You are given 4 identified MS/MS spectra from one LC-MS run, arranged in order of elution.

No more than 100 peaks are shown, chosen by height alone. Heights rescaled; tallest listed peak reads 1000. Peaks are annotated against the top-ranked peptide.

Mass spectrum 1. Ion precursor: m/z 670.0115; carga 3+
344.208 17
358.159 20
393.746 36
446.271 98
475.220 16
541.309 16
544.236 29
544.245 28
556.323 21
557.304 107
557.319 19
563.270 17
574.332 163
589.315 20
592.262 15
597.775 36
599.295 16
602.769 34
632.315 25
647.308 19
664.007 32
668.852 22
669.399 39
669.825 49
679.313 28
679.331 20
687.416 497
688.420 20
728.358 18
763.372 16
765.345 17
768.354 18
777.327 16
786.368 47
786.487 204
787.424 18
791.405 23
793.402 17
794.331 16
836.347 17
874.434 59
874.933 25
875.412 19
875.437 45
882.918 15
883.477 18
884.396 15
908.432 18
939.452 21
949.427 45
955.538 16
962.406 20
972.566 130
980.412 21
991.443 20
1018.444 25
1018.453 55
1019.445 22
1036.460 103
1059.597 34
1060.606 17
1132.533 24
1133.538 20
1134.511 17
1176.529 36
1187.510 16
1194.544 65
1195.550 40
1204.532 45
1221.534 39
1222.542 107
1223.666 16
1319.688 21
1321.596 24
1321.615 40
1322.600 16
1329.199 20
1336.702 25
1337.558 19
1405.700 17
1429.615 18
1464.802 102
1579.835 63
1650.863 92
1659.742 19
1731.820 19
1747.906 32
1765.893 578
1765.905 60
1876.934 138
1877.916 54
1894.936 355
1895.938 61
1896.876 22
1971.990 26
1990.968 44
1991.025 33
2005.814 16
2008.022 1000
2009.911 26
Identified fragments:
y4	446.271
y5 +Q	574.332
y6 +L	687.416
y6²⁺	344.208
y7 +V	786.487
y7²⁺	393.746
y8 +W	972.566
y9 +S	1059.597
y11 +NY	1336.702
y12 +K	1464.802
y13 +D	1579.835
y14 +A	1650.863
y15 +D	1765.893
y16 +E	1894.936
y16³⁺	632.315
b3 +IED	358.159
b7	786.368
b8 +Y	949.427
b8²⁺	475.220
b9 +S	1036.460
b10 +W	1222.542
b11 +V	1321.615
y5-NH3	557.304
y8-NH3	955.538
y11-NH3	1319.688
y16-H2O	1876.934
y16-NH3²⁺	939.452
b7-H2O	768.354
b9-H2O	1018.444
b10-H2O	1204.532
b10-H2O²⁺	602.769
a10	1194.544
prec-H2O³⁺	664.007
prec	2008.022
y6 M+1	688.420
b9-H2O M+1	1019.445
y9 M+1	1060.606
a10 M+1	1195.550
y16 M+1	1895.938
Peptide: IEDADKNYSWVLQGNKK
Certainty: 0.99
Other contenders: none
PTMs: none

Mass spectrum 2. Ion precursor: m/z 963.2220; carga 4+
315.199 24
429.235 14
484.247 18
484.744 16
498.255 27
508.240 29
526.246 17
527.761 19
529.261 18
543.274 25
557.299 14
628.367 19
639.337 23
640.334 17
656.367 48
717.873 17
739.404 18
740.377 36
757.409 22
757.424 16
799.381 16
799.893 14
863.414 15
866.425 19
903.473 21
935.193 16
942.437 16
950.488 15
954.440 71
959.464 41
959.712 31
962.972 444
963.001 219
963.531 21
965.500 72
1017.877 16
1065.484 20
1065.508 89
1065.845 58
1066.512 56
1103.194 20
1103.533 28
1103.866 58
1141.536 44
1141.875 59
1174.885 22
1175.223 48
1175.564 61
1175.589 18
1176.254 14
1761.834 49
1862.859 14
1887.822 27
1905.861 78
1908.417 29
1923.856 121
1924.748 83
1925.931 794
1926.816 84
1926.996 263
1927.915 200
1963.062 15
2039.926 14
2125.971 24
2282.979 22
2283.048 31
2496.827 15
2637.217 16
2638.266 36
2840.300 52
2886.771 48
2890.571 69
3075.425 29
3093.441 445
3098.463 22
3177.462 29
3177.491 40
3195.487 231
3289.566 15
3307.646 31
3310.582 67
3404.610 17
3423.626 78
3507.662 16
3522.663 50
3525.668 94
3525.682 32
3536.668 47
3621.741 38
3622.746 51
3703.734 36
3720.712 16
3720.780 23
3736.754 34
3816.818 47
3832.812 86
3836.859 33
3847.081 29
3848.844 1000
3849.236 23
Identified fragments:
y3 +PAK	315.199
y8	866.425
y9²⁺ +T	484.247
y10²⁺ +S	527.761
y22	2282.979
y27	2840.300
y30 +PGV	3093.441
y31³⁺ +T	1065.508
y32³⁺ +L	1103.194
y34 +TN	3522.663
y34²⁺	1761.834
y34³⁺	1174.885
y35 +V	3621.741
y36 +D	3736.754
b4	429.235
b5 +N	543.274
b6 +L	656.367
b7 +T	757.409
b25	2638.266
b31	3098.463
b36	3703.734
y30-H2O	3075.425
y31-NH3	3177.462
y32-H2O	3289.566
b5-NH3	526.246
b6-NH3	639.337
b7-H2O	739.404
b7-NH3	740.377
b33-NH3	3404.610
a6	628.367
y9²⁺ M+1	484.744
b6-NH3 M+1	640.334
y31³⁺ M+1	1065.845
y32³⁺ M+1	1103.533
y32³⁺ M+2	1103.866
y34³⁺ M+1	1175.223
y34³⁺ M+2	1175.564
y35 M+1	3622.746
Peptide: LDVTNLTPGVHAVHIHEKGDC(cam)SAADGTSTGGHWNPAK
Certainty: 0.90
Other contenders: none
PTMs: carbamidomethylation on C21
Protein's organism: Chryseobacterium nematophagum

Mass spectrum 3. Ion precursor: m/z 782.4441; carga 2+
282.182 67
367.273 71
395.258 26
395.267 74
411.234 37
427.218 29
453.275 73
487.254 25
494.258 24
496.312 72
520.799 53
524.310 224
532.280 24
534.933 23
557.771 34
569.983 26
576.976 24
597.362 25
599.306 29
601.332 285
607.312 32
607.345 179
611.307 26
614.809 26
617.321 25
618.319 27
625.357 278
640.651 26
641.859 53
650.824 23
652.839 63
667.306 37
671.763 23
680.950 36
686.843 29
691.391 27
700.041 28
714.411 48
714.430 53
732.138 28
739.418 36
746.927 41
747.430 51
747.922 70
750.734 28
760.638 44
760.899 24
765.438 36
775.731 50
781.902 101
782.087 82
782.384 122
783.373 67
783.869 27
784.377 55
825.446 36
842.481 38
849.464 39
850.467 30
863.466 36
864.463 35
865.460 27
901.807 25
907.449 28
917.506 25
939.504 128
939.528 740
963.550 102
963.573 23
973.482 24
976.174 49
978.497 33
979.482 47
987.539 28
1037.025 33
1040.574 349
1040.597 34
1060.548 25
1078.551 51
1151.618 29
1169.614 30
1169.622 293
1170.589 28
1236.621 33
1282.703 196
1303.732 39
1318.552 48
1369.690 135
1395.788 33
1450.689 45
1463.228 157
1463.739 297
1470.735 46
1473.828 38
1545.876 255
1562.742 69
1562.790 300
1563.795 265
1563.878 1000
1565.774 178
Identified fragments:
y5	601.332
y6 +I	714.411
y7 +Q	842.481
y8 +P	939.528
y9 +T	1040.574
y9²⁺	520.799
y10 +E	1169.614
y11 +L	1282.703
y11²⁺	641.859
y12 +I	1395.788
y13²⁺ +P	746.927
b3 +API	282.182
b4 +L	395.267
b5 +E	524.310
b6 +T	625.357
b9 +PQI	963.550
y4-NH3	487.254
y7-NH3	825.446
y10-H2O	1151.618
b6-H2O	607.345
a4	367.273
a5	496.312
a6	597.362
prec	1563.878
int. PILE	453.275
y13²⁺ M+1	747.430
Peptide: APILETPQIPSLER
Certainty: 0.99
Other contenders: none
PTMs: none
Another precursor seems to contribute: SLPETKPYHFNIIDTPGHVDFTVEVNR, charge 4, m/z 782.15; its peaks: b4 427.218, y7 864.463, y8 979.482, y9 1078.551, y12 1369.690, y13 1470.735

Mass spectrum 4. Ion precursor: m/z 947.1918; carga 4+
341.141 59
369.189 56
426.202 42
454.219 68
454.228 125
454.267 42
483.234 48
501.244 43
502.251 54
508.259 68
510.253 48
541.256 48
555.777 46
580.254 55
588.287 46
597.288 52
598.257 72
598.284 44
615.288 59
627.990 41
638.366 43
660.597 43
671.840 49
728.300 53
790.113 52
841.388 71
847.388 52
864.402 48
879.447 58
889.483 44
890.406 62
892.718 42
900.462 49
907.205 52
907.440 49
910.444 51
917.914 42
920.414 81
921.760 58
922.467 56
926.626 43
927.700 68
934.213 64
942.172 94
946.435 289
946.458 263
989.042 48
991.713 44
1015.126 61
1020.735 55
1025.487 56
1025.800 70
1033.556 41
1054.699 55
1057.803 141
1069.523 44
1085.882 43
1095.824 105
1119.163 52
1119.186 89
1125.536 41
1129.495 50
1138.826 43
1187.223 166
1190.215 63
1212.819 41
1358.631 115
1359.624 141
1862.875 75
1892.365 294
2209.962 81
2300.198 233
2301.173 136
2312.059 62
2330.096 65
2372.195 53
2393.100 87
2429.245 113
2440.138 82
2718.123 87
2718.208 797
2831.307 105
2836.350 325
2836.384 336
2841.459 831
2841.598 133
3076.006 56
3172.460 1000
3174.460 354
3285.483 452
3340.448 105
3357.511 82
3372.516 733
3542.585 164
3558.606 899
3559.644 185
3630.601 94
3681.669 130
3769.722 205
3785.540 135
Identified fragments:
y9²⁺	508.259
y12 +DDI	1358.631
y17	1862.875
y22	2393.100
y25 +PNN	2718.208
y25²⁺	1359.624
y26 +I	2831.307
y28³⁺ +NE	1025.487
y29³⁺ +P	1057.803
y30 +N	3285.483
y30³⁺	1095.824
y31 +S	3372.516
y32 +W	3558.606
y32⁴⁺	890.406
b4	501.244
b5 +N	615.288
b15²⁺	847.388
b4-H2O	483.234
b5-H2O	597.288
b5-NH3	598.257
int. PNEI	454.228
Peptide: NIWSNPNEIPNNGKDDDGNGYIDDIHGWNFIGGK
Certainty: 0.90
Other contenders: none
PTMs: none

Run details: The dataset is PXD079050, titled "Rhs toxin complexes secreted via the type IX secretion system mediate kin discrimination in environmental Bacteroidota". Material from Chryseobacterium nematophagum was analysed. Recorded for this sample: material: culture supernatant (secreted proteins); time: overnight culture; extract: TCA precipitation. Proteolysis: trypsin. The instrument in this experiment was timsTOF HT.